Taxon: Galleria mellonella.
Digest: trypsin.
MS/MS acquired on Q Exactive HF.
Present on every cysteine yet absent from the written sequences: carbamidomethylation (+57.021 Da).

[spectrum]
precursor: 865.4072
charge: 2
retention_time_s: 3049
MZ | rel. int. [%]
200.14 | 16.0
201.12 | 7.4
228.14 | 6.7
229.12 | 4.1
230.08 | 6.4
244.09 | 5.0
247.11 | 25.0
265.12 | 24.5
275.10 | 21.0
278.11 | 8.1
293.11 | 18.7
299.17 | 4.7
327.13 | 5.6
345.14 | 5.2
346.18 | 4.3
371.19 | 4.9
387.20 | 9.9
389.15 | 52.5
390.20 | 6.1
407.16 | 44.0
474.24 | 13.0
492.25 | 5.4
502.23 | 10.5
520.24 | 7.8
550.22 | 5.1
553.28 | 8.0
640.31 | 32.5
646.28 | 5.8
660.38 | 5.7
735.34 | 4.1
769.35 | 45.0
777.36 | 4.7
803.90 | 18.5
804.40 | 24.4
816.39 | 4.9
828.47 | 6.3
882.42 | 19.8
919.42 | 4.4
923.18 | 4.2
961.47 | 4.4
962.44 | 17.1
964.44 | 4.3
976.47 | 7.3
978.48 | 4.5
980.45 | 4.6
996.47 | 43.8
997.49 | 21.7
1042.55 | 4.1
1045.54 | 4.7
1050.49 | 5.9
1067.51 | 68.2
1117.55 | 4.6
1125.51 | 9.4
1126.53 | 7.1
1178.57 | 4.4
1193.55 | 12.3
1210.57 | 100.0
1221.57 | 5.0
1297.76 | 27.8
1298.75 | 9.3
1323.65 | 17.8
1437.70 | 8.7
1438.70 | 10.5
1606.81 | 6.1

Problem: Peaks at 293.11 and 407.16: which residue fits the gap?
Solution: Spacing 114.05 -> asparagine (N), residue mass 114.04.

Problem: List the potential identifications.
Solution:
  EYNIE(+14.02)ANIESYTNR | 0.90

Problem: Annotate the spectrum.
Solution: {"200.14": "internal NI-CO", "228.14": "internal NI", "265.12": "a(2)", "275.10": "b(2)-H2O", "278.11": "internal YN", "293.11": "b(2)", "299.17": "internal ANI", "371.19": "internal NIE(+14.02)", "389.15": "b(3)-H2O", "390.20": "y(3)", "407.16": "b(3)", "492.25": "a(4)", "502.23": "b(4)-H2O", "520.24": "b(4)", "553.28": "y(4)", "640.31": "y(5)", "769.35": "y(6)", "882.42": "y(7)", "961.47": "b(8)", "996.47": "y(8)", "1050.49": "y(9)-NH3", "1067.51": "y(9)", "1193.55": "y(10)-NH3", "1210.57": "y(10)", "1323.65": "y(11)", "1437.70": "y(12)", "1438.70": "y(12) isotope"}